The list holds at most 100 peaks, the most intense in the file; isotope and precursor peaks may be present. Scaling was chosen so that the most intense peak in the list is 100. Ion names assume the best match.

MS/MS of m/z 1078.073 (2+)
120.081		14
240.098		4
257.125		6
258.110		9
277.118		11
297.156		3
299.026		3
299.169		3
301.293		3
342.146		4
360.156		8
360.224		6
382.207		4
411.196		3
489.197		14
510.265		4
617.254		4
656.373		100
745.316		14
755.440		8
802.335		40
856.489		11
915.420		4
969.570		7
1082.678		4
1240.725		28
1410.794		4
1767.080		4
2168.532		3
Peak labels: 360.224 (y4), 656.373 (y8), 755.440 (y9 +V), 856.489 (y10 +T), 969.570 (y11 +L), 1240.725 (y14 +GTL), 360.156 (b3 +[Gln->pyro-Glu]-QTF), 489.197 (b4 +E), 617.254 (b5 +Q), 745.316 (b6 +Q), 802.335 (b7 +G), 915.420 (b8 +I), 342.146 (b3-H2O), 240.098 (int(EQ-H2O)), 257.125 (int(QQ)), 258.110 (int(EQ)), 277.118 (int(FE)), 297.156 (int(PGAA)), 299.169 (int(QGI)), 411.196 (int(PGAAGG)), 120.081 (imm F)
Candidates, best first:
1. [Gln->pyro-Glu]-QTFEQQGIGTLLTVPGAAGGVK [99%]
PTMs: cyclisation to pyroglutamate on the N-terminus
Calculated mass: 2154.1321 Da
Matched intensity: 91%
Cleavages seen: 11 of 21
Protein match: Purine biosynthesis transcriptional repressor PurR (purR, P37551)
Organism: Bacillus subtilis
Observed mass: 2154.131 Da

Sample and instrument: The sample was prepared from Bacillus subtilis subsp. subtilis str. 168. B. subtilis 168 cells crosslinked in cell with DSSO or untreated, lysed, native size-exclusion co-fractionation, trypsin digestion, C18 cleanup; label-free LC-MS/MS on Q Exactive HF with Ultimate 3000, 90 min gradient; MaxQuant peak lists. Recorded for this sample: strain: 168. Digestion: trypsin.